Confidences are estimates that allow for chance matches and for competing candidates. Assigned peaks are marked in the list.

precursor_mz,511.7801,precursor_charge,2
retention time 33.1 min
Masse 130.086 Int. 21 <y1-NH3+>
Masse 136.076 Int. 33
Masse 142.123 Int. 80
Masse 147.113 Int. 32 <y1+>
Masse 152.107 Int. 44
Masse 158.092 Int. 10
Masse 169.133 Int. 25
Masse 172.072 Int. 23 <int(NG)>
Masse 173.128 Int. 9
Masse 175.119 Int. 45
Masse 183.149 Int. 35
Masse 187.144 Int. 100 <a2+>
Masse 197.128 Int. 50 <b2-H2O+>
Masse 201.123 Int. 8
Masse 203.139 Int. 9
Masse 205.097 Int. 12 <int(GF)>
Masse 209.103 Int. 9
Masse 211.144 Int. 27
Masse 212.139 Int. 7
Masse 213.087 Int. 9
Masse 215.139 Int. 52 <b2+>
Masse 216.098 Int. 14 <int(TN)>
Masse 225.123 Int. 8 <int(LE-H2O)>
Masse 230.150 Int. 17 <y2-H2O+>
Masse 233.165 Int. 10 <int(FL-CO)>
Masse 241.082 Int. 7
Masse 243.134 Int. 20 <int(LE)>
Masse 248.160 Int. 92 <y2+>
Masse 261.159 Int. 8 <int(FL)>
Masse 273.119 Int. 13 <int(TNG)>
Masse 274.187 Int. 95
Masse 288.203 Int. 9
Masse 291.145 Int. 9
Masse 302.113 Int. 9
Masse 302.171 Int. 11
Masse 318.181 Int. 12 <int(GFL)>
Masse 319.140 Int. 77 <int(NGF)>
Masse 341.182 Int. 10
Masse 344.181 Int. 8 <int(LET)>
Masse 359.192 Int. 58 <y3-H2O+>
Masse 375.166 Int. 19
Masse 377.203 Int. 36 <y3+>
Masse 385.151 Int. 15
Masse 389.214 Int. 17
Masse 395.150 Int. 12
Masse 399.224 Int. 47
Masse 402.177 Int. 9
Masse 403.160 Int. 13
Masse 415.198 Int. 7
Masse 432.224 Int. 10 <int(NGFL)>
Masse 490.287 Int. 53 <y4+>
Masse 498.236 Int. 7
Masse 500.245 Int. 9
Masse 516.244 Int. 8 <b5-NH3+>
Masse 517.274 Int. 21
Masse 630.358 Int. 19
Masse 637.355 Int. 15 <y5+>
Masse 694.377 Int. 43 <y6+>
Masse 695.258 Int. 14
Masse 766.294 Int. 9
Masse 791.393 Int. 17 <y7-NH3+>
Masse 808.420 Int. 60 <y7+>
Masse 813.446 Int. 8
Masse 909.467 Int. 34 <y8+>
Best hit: LTNGFLETK
Conf.: 99%
PTMs: none
Chemical formula: C46H75N11O15
Calculated mass: 1021.5444 Da
Intensity explained: 55%
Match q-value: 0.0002
From protein: Vitamin K-dependent protein S (PROS1, A0A3Q2HAN3)
Protein positions: 653-661
Residues the ladder does not order: none

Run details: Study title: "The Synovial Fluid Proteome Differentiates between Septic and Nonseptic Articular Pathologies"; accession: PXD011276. Sample: Equus caballus. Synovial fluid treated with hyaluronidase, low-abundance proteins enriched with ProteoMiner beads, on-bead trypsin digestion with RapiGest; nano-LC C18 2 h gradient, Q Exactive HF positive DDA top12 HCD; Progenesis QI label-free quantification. Sample conditions: material: synovial fluid; health: osteochondrosis; extract: ProteoMiner low-abundance protein enrichment, on-bead tryptic digest. The protein sample was treated with trypsin for digestion.